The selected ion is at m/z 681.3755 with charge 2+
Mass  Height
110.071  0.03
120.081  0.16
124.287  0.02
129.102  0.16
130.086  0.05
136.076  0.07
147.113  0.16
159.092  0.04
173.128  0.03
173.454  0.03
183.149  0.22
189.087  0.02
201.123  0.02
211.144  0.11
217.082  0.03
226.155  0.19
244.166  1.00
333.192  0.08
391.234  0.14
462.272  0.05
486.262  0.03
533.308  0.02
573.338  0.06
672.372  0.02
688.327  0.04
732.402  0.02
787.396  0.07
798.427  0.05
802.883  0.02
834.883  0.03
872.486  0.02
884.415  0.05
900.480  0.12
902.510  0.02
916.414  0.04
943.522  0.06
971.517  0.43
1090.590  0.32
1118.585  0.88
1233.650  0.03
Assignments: y1 +K = 147.113 | y2 +P = 244.166 | y3 +F = 391.234 | y4 +A = 462.272 | y10^2+ = 573.338 | b2 +SE = 217.082 | b6 = 688.327 | b7 +V = 787.396 | b8 +I = 900.480 | b9 +A = 971.517 | b9^2+ = 486.262 | b10 +F = 1118.585 | y1-18 = 129.102 | y1-17 = 130.086 | y2-18 = 226.155 | a2 = 189.087 | a8 = 872.486 | a9 = 943.522 | a10 = 1090.590 | precursor-18^2+ = 672.372 | int(SI-28) = 173.128 | int(SI) = 201.123 | Imm-F = 120.081
Call: SESIRDVIAFPK
Est. probability: 99%
Other contenders: n/a
Modifications: none
Molecular formula: C61H100N16O19
Calculated monoisotopic mass: 1360.7351 Da
Mass error: +1.0 ppm
Backbone bonds with an ion: 7 of 11
Order not shown by the fragments: S1-E2, S3-D6

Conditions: The study covers Sulfurospirillum multivorans and Sulfurospirillum cavolei NBRC 109482. Sample conditions: material: cells; extract: crude extract, short SDS gel cleanup. The protease used was trypsin. These are HCD spectra acquired on Orbitrap Fusion.